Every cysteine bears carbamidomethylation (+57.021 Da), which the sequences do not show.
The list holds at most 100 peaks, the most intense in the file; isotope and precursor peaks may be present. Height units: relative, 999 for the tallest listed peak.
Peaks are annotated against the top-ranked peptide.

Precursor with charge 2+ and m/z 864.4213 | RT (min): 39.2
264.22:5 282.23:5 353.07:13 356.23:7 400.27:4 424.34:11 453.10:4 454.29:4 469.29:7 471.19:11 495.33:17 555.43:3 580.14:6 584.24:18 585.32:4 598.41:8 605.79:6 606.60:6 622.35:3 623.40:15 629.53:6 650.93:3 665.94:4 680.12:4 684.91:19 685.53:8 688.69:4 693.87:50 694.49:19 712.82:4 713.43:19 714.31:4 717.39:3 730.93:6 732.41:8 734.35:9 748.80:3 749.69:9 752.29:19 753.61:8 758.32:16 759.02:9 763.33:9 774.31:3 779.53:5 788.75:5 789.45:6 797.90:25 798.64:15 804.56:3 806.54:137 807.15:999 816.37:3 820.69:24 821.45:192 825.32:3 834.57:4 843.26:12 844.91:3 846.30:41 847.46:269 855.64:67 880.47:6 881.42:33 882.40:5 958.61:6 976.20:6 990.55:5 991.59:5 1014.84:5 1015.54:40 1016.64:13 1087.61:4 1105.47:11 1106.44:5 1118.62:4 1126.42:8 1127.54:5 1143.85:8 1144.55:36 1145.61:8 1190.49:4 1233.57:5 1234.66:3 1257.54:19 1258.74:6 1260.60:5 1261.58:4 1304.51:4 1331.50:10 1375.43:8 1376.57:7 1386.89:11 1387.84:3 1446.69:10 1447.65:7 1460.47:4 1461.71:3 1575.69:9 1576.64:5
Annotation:
- 693.87: y12(2+)
- 797.90: y14-18(2+)
- 807.15: y14(2+)
- 847.46: b7
- 855.64: p-18(2+)
- 881.42: y8
- 882.40: y8 isotope
- 1015.54: y9
- 1016.64: y9 isotope
- 1144.55: y10
- 1145.61: y10 isotope
Proposed sequence: DPEEIEK(+6)EEQAAAEK(+6) (confidence 99%)
Modifications: a heavy SILAC label on K7 and a heavy SILAC label on K15
Mass error: -1.1 ppm
Share of listed intensity explained: 60%
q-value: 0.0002
Protein's organism: Mus musculus
Stretches of unproven order: P2-E3, E4-I5, E8-K15

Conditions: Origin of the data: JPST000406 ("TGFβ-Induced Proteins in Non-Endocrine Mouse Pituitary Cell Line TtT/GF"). The sample was taken from Mus musculus. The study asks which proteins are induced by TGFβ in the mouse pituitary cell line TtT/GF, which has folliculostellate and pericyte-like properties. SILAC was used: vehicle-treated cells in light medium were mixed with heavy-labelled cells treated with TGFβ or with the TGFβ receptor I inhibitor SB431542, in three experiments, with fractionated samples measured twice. Experimental condition: strain: TtT/GF; material: cultured cells; silac mix: vehicle (light) and SB431542 TGFβ receptor I inhibitor (heavy); fraction: fraction 1. Peptides were generated by digestion with trypsin. The instrument in this experiment was LTQ Orbitrap. Expect fragment mass errors of up to 0.5 m/z.